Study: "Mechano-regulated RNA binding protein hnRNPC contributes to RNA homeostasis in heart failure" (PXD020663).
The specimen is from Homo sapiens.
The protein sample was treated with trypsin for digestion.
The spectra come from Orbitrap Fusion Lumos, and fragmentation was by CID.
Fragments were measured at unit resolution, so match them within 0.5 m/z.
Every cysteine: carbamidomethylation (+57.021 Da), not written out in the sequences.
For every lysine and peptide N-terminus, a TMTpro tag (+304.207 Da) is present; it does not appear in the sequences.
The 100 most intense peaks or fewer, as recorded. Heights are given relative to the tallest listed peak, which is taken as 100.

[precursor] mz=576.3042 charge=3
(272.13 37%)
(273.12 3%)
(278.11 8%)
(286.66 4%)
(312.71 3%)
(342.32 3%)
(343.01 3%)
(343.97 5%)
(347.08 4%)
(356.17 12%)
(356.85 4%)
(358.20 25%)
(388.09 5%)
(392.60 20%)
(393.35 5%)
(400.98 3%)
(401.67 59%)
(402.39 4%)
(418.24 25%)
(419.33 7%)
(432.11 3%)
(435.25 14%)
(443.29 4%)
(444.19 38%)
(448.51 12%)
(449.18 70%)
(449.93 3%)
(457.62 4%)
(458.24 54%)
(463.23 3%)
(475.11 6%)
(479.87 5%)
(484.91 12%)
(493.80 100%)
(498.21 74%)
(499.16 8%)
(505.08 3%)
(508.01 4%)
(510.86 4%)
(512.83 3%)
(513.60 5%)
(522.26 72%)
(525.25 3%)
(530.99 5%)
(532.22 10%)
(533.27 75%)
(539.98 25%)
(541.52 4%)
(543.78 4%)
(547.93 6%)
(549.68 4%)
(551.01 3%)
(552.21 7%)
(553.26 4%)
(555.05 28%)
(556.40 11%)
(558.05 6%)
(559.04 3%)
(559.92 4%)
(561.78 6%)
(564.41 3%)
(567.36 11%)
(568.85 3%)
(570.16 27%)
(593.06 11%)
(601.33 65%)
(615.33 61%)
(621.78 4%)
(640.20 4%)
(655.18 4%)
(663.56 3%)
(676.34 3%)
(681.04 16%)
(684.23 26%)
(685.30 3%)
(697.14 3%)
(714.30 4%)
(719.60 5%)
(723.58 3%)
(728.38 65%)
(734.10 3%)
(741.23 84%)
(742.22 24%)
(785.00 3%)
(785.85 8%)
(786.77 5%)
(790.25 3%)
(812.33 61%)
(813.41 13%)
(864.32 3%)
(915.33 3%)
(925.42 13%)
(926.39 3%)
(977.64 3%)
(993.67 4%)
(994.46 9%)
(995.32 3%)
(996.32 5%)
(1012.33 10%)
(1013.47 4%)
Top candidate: LHCSIAGWPEPR - 0.99
Calculated monoisotopic mass: 1725.8945 Da
Error: -2.2 ppm
Intensity explained: 56%
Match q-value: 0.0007
Protein: Myomesin-1 (MYOM1, P52179)
Observed mass: 1725.891 Da
Peak identities: 272.13: y2 | 358.20: b3++ | 401.67: b4++ | 418.24: b1 | 419.33: b1 13C | 458.24: b5++ | 463.23: y8++ | 484.91: b6-H2O++ | 493.80: b6++ | 498.21: y4 | 499.16: y4 13C | 522.26: b7++ | 615.33: b8++ | 684.23: y5 | 685.30: y5 13C | 728.38: b10++ | 741.23: y6 | 742.22: y6 13C | 812.33: y7 | 813.41: y7 13C | 925.42: y8 | 926.39: y8 13C | 994.46: y9-H2O | 995.32: y9-H2O 13C | 1012.33: y9 | 1013.47: y9 13C